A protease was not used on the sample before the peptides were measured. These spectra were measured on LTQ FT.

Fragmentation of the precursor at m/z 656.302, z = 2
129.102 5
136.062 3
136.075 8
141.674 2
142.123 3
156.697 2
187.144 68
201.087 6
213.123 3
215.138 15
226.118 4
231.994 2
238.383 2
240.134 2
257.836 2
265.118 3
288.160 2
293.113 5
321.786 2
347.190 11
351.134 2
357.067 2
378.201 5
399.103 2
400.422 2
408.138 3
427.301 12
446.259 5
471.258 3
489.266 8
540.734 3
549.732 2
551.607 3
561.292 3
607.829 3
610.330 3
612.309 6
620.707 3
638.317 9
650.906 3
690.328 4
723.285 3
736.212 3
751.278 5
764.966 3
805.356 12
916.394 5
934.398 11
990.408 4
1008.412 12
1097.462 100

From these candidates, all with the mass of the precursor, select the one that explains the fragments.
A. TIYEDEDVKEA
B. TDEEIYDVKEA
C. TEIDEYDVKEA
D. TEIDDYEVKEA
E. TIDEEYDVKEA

Chosen: A (TIYEDEDVKEA).

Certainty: 99%
Matched peaks:
136.08	Y immonium
187.14	a2
201.09	y2-H2O
215.14	b2
265.12	int. YE-CO
293.11	int. YE
347.19	y3
378.20	b3
408.14	int. YED
446.26	y4
561.29	y5
690.33	y6
805.36	y7
916.39	y8-H2O
934.40	y8
1097.46	y9